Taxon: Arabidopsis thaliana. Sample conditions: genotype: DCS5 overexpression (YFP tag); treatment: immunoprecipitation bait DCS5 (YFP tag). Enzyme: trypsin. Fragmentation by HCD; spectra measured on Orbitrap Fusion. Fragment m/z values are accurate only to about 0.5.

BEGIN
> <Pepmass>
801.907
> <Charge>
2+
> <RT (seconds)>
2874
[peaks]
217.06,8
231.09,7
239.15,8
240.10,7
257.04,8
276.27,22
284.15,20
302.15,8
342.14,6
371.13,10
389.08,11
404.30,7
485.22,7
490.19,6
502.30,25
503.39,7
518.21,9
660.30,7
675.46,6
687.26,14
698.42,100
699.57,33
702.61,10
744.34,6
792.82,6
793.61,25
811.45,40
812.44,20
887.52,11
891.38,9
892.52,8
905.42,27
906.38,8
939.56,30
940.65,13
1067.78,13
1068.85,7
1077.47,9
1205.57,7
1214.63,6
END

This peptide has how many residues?
A total of 14 residues.

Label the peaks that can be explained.
698.42 is y6, 811.45 is y7, 699.57 is y6 isotope, 939.56 is y8, 905.42 is b8, 502.30 is y4, 276.27 is y2, 284.15 is b3-H2O, 812.44 is y7 isotope, 687.26 is y12++, 1067.78 is y9, 940.65 is y8 isotope, 389.08 is b4, 887.52 is b8-H2O, 371.13 is b4-H2O, 518.21 is b5-H2O, 302.15 is b3, 906.38 is b8 isotope, 231.09 is b2, 485.22 is y4-NH3, 503.39 is y4 isotope, 1068.85 is y9 isotope, 744.34 is y13++, 1214.63 is y10, 792.82 is precursor-H2O++

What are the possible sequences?
1. DDASFQKLPVPETR 0.99

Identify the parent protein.
Protein STRICTOSIDINE SYNTHASE-LIKE 12 (SSL12, P94111), residues 23 to 36 (not unique: other genes encoding it, 2).